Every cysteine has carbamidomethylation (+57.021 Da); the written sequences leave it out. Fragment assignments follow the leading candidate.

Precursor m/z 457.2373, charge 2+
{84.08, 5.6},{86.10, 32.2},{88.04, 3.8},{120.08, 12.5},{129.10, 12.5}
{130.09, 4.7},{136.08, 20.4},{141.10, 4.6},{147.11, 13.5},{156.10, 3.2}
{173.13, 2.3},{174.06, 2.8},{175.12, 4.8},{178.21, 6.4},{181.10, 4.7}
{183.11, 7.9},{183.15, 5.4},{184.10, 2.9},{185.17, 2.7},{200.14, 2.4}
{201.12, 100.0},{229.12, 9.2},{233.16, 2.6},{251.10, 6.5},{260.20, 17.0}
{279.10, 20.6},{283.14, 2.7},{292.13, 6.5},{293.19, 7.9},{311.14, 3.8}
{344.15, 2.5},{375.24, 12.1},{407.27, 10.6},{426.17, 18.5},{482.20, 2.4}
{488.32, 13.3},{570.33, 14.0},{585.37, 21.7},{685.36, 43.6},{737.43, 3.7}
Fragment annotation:
| m/z | ion |
|---|---|
| 147.11 | y1 +K |
| 260.20 | y2 +I |
| 407.27 | y3 +F |
| 570.33 | y4 +Y |
| 685.36 | y5 +D |
| 229.12 | b2 +N[Deamidated]I |
| 344.15 | b3 +D |
| 129.10 | y1-H2O |
| 130.09 | y1-NH3 |
| 88.04 | a1 |
| 201.12 | a2 |
| 251.10 | int. DY-CO |
| 279.10 | int. DY |
| 283.14 | int. YF-CO |
| 311.14 | int. YF |
| 426.17 | int. DYF |
| 84.08 | imm(K-NH3) |
| 86.10 | imm(L/I) |
| 120.08 | imm(F) |
| 136.08 | imm(Y) |
Shortlist:
- N[Deamidated]IDYFIK 0.99
Formula: C44H64N8O13; Calculated monoisotopic mass: 912.4593 Da; Precursor mass error: +0.8 ppm; Cleavages seen: 5 of 6; Observed mass: 912.460 Da

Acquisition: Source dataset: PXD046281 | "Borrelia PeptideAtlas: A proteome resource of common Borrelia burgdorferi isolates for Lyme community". Sampled organism(s): Borreliella burgdorferi. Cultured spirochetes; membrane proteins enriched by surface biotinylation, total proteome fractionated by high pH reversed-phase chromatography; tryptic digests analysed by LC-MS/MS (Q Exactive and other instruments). Recorded for this sample: run type: fraction series; strain: B31-5A4; extract: total proteome, high pH reversed-phase fractionation; fraction: fraction 1.